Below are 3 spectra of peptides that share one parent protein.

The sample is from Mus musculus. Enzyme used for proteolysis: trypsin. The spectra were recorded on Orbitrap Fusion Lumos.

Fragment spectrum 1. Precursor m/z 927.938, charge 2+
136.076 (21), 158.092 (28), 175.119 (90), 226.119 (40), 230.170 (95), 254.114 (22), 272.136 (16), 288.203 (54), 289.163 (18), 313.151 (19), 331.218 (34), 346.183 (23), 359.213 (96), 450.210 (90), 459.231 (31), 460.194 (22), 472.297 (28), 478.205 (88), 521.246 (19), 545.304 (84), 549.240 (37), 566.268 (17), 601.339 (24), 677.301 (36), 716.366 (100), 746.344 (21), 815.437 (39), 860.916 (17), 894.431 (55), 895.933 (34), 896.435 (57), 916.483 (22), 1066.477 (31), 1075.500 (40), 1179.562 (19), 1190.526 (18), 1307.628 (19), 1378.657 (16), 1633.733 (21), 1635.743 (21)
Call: [TMT6plex]-ELEDVTESAESM[Oxidation]NR - high, 99%
Assignments:
136.076 21 unassigned
158.092 28 y1-NH3
175.119 90 y1
226.119 40 unassigned
230.170 95 tag ion
254.114 22 unassigned
272.136 16 y2-NH3
288.203 54 unassigned
289.163 18 y2
313.151 19 unassigned
331.218 34 a1
346.183 23 unassigned
359.213 96 b1
450.210 90 unassigned
459.231 31 y4-CH4SO
460.194 22 unassigned
472.297 28 b2
478.205 88 unassigned
521.246 19 unassigned
545.304 84 unassigned
549.240 37 unassigned
566.268 17 unassigned
601.339 24 b3
677.301 36 unassigned
716.366 100 b4
746.344 21 y7-CH4SO
815.437 39 b5
860.916 17 unassigned
894.431 55 unassigned
895.933 34 p-CH4SO++
896.435 57 p-CH4SO++ 13C
916.483 22 b6
1066.477 31 unassigned
1075.500 40 y10-CH4SO
1179.562 19 unassigned
1190.526 18 y11-CH4SO
1307.628 19 unassigned
1378.657 16 unassigned
1633.733 21 unassigned
1635.743 21 unassigned

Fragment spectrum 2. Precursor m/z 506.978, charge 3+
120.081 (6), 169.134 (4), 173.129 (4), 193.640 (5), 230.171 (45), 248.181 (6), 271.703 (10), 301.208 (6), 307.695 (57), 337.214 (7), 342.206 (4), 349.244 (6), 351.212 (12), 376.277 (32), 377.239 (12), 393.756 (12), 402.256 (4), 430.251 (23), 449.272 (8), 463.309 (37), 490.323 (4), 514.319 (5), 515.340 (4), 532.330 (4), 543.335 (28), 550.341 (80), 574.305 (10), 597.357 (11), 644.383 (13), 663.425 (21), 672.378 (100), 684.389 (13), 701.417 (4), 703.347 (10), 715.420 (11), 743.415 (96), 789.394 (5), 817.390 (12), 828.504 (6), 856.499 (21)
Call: [TMT6plex]-AELEALLSSK[TMT6plex] - high, 99%
Assignments:
120.081 6 unassigned
169.134 4 unassigned
173.129 4 unassigned
193.640 5 unassigned
230.171 45 tag ion
248.181 6 unassigned
271.703 10 unassigned
301.208 6 b1
307.695 57 unassigned
337.214 7 unassigned
342.206 4 unassigned
349.244 6 unassigned
351.212 12 unassigned
376.277 32 y1
377.239 12 unassigned
393.756 12 unassigned
402.256 4 a2
430.251 23 b2
449.272 8 unassigned
463.309 37 y2
490.323 4 unassigned
514.319 5 unassigned
515.340 4 a3
532.330 4 y3-H2O
543.335 28 b3
550.341 80 y3
574.305 10 unassigned
597.357 11 unassigned
644.383 13 a4
663.425 21 y4
672.378 100 b4
684.389 13 unassigned
701.417 4 unassigned
703.347 10 unassigned
715.420 11 a5
743.415 96 b5
789.394 5 unassigned
817.390 12 unassigned
828.504 6 a6
856.499 21 b6

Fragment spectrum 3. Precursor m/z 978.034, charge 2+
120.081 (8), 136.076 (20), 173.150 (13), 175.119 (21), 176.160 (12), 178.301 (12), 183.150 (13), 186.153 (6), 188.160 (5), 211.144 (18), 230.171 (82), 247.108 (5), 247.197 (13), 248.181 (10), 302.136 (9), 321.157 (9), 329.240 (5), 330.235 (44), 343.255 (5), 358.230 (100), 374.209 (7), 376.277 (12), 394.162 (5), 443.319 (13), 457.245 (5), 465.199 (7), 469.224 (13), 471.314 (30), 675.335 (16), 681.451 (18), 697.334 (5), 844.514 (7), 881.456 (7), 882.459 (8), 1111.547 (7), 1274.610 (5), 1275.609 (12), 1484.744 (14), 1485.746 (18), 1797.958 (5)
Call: [TMT6plex]-QLPIYTEAIVEMYR - high, 99%
Assignments:
120.081 8 unassigned
136.076 20 imm. Y
173.150 13 unassigned
175.119 21 y1
176.160 12 unassigned
178.301 12 unassigned
183.150 13 internal LP-CO
186.153 6 unassigned
188.160 5 unassigned
211.144 18 internal LP
230.171 82 tag ion
247.108 5 unassigned
247.197 13 unassigned
248.181 10 unassigned
302.136 9 internal TEA
321.157 9 y2-NH3
329.240 5 unassigned
330.235 44 a1
343.255 5 unassigned
358.230 100 b1
374.209 7 internal PIY
376.277 12 unassigned
394.162 5 internal YTE
443.319 13 a2
457.245 5 unassigned
465.199 7 internal YTEA
469.224 13 y3
471.314 30 b2
675.335 16 internal PIYTEA
681.451 18 b4
697.334 5 y5
844.514 7 b5
881.456 7 y7
882.459 8 unassigned
1111.547 7 y9
1274.610 5 y10
1275.609 12 unassigned
1484.744 14 y12
1485.746 18 y12 13C
1797.958 5 unassigned

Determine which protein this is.
Myosin-14 (Myh14, Q6URW6).